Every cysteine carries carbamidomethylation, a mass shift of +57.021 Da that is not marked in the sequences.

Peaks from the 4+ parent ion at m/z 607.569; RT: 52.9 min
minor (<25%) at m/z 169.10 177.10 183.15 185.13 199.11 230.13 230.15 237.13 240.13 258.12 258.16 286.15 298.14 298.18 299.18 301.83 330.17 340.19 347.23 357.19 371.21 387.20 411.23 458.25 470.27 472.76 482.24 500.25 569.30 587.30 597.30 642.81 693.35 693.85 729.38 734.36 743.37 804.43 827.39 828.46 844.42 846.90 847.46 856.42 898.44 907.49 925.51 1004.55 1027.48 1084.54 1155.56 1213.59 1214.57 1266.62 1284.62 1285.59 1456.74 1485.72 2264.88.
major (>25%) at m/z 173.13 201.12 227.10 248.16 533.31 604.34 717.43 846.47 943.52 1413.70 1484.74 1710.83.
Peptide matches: {"SLEKEKEHVEGFAPELAWVTK": "99%"}
Modifications: none; Chemical formula: C111H171N27O34; Monoisotopic mass: 2426.2482 Da; Bonds covered: 12 of 20; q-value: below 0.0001; From protein: Proline--tRNA ligase (SMACR_01158, A0A8S8ZFQ8); Precursor neutral mass: 2426.247 Da; Order taken from the database: S1-L2, K4-E5, K6-G11, T20-K21
Labelled peaks:
169.10	int. AP
173.13	a(2)
185.13	int. LA
199.11	int. PE-28
201.12	b(2)
227.10	int. PE
230.13	int. AW-28
230.15	y(2)-18
237.13	int. HV
248.16	y(2)
258.12	int. AW
298.14	int. APE
330.17	b(3)
340.19	int. PEL
347.23	y(3)
357.19	int. AWV
371.21	int. LAW
411.23	int. APEL
470.27	int. LAWV
533.31	y(4)
569.30	b(5)-18
587.30	b(5)
597.30	int. PELAW
604.34	y(5)
717.43	y(6)
734.36	b(13)-17^2
828.46	y(7)-18
846.47	y(7)
925.51	y(8)-18
943.52	y(8)
1266.62	b(11)
1413.70	b(12)
1456.74	a(13)
1484.74	b(13)
1710.83	b(15)

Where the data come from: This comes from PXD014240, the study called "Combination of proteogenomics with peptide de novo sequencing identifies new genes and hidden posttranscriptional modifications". The sample material stems from Sordaria macrospora. Recorded for this sample: strain: R19027 (wild type); genotype: wild type; genome: PRJNA391581; material: mycelium; time: 7 days; medium: BMM liquid medium; method: trypsin digestion, pH 8. The proteins had been digested by trypsin.